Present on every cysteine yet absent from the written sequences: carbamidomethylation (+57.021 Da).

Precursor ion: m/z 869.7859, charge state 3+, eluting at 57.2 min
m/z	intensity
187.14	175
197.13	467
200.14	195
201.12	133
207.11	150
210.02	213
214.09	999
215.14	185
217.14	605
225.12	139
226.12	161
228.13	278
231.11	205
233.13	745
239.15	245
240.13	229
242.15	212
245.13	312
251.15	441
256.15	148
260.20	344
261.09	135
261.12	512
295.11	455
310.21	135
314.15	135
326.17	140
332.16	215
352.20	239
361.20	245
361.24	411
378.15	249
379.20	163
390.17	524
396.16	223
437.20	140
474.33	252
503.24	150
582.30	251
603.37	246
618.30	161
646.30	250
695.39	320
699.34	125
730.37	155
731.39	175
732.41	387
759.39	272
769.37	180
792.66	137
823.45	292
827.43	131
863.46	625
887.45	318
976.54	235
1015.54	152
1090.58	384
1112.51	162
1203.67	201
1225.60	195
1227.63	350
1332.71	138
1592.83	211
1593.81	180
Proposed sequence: FM[+15.9949]TLHLQKPYEINLMEELTLK - 0.99
Molecular formula: C119H191N27O34S2
Bond coverage: 16 of 20
Protein match: ATP-dependent RNA helicase ddx6 (ddx6, P54824)
Protein positions: 286-306
Measured neutral mass: 2606.336 Da
Fragment annotation: [(260.20, "y2"), (361.24, "y3"), (474.33, "y4"), (603.37, "y5"), (732.41, "y6"), (863.46, "y7"), (976.54, "y8"), (1090.58, "y9"), (1203.67, "y10"), (1332.71, "y11"), (1592.83, "y13"), (295.11, "b2"), (396.16, "b3"), (646.30, "b5"), (759.39, "b6"), (887.45, "b7"), (1015.54, "b8"), (231.11, "b2-CH4SO"), (332.16, "b3-CH4SO"), (378.15, "b3-H2O"), (582.30, "b5-CH4SO"), (695.39, "b6-CH4SO"), (823.45, "b7-CH4SO"), (618.30, "a5"), (731.39, "a6"), (352.20, "int TLH")]

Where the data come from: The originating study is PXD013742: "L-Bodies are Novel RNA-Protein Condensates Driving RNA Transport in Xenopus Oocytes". Sample source (organism): Xenopus laevis. Sample details: material: oocyte lysate, cross-linked, size-exclusion void-volume fractions; time: stage II oocyte. Proteins were digested with trypsin. The instrument used was Q Exactive.